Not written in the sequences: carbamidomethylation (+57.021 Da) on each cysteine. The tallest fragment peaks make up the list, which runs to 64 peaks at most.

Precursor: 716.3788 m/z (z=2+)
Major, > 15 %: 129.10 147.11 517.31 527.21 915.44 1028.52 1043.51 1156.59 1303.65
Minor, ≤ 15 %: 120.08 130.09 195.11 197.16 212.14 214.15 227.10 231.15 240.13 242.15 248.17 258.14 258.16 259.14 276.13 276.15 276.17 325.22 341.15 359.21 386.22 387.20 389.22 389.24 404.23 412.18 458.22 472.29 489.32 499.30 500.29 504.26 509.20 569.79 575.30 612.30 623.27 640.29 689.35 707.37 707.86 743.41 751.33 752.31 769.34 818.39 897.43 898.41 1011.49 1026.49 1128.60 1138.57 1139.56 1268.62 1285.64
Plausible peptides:
1. KFQLPENADLEK - 0.99
Modified residues: none
Calculated mass: 1430.7405 Da
Precursor mass error: +1.7 ppm
Explained intensity: 84%
Bonds covered: 11 of 11
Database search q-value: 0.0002
Precursor neutral mass: 1430.743 Da
Peak labels:
  147.11 y1+ +K
  276.15 y2+ +E
  389.24 y3+ +L
  504.26 y4+ +D
  575.30 y5+ +A
  689.35 y6+ +N
  818.39 y7+ +E
  915.44 y8+ +P
  458.22 y8++
  1028.52 y9+ +L
  1303.65 y11+ +FQ
  276.17 b2+ +KF
  404.23 b3+ +Q
  517.31 b4+ +L
  743.41 b6+ +PE
  1043.51 b9+ +NAD
  1285.64 b11+ +LE
  129.10 y1-H2O+
  130.09 y1-NH3+
  258.14 y2-H2O+
  897.43 y8-H2O+
  898.41 y8-NH3+
  1011.49 y9-NH3+
  258.16 b2-H2O+
  259.14 b2-NH3+
  386.22 b3-H2O+
  387.20 b3-NH3+
  499.30 b4-H2O+
  500.29 b4-NH3+
  1026.49 b9-NH3+
  1268.62 b11-NH3+
  248.17 a2+
  489.32 a4+
  707.37 precursor-H2O++
  707.86 precursor-NH3++
  214.15 internal-QL-CO
  227.10 internal-PE
  242.15 internal-QL
  276.13 internal-FQ
  341.15 internal-PEN
  389.22 internal-FQL
  412.18 internal-PENA
  527.21 internal-PENAD
  640.29 internal-PENADL
  120.08 imm(F)

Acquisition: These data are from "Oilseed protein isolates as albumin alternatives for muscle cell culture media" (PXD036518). Sample details: organism: Brassica napus; material: rapeseed protein isolate; extract: alkaline extraction, acid precipitation, soluble at pH 7.2, ultrafiltration 3 kDa. For digestion, trypsin was used. These are HCD spectra acquired on Orbitrap Exploris 480.